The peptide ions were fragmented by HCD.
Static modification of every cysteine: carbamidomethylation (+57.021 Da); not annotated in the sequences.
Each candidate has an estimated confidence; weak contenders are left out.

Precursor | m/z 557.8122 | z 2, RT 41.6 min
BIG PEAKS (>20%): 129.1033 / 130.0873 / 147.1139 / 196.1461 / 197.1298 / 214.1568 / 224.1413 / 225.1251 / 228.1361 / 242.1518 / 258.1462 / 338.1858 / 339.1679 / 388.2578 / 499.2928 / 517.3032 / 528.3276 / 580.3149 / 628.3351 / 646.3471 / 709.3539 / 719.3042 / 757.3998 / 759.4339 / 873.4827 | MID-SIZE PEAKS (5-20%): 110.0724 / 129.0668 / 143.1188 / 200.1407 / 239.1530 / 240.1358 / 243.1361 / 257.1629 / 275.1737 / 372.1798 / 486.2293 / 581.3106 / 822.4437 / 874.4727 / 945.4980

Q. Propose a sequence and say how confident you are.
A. QLNLEELQK [near certain, 99%]

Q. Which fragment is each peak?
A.
y1-H2O	129.1033
y1-NH3	130.0873
y1	147.1139
internal-LN-CO	200.1407
a2	214.1568
b2-H2O	224.1413
b2-NH3	225.1251
internal-LN	228.1361
b2	242.1518
internal-LE	243.1361
y2-H2O	257.1629
y2-NH3	258.1462
y2	275.1737
b3-H2O	338.1858
b3-NH3	339.1679
internal-LEE	372.1798
y3	388.2578
y4-H2O	499.2928
y4	517.3032
b5-H2O	580.3149
y5-H2O	628.3351
y5	646.3471
b6-H2O	709.3539
y6	759.4339
b7-H2O	822.4437
y7	873.4827

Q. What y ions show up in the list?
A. y1, y2, y3, y4, y5, y6 and y7.

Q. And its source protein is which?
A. Golgin subfamily A member 2 (GOLGA2, Q08379), residues 332 to 340.

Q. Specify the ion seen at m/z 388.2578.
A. The identity of the m/z 388.2578 peak is y3: the last 3 residues (LQK), charge 1+.

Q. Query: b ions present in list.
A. b2.